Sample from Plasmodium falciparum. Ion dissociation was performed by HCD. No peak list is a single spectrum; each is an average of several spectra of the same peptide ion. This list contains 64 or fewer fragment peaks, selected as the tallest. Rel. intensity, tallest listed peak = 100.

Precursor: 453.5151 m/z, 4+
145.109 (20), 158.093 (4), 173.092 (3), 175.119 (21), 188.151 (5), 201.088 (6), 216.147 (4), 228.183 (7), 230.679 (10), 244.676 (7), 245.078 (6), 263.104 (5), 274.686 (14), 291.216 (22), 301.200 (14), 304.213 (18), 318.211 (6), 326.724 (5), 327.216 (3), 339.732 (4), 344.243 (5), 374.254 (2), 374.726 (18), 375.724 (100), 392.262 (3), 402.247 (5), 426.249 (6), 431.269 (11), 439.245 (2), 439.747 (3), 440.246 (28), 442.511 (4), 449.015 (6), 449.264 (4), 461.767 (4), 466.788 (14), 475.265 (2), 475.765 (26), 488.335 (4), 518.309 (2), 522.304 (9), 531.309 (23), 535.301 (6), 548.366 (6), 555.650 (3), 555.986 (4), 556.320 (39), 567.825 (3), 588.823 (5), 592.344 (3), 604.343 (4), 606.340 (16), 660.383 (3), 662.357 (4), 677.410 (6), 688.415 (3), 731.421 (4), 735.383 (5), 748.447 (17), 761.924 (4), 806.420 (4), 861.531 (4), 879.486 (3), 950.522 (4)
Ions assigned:
b4^2 375.724
b5^2 440.246
b6^2 475.765
y8^2 531.309
y1 175.119
whole tag 145.109
y5^2 374.726
y5 748.447
y3^2 274.686
y7^2 466.788
y6^2 431.269
y8-18^2 522.304
b2^2 244.676
p-18^4 449.015
y3 548.366
y4 677.410
internal K[+144.1021]FD 535.301
b3^2 318.211
internal EA 201.088
internal DE 245.078
a1 188.151
y9^2 588.823
internal FD 263.104
b6 950.522
p-17^4 449.264
y5-17 731.421
y6 861.531
y1-17 158.093
b1 216.147
y10^2 662.357
b5 879.486
b8^2 567.825
internal EA-28 173.092
y4-17 660.383
internal TK[+144.1021] 374.254
Sequences that fit: {"[+144.1021]-AK[+144.1021]FDEAIAETK[+144.1021]R": "99%"}
Mods: an iTRAQ 4-plex tag on the N-terminus, an iTRAQ 4-plex tag on K2 and an iTRAQ 4-plex tag on K11; Explained intensity: 66%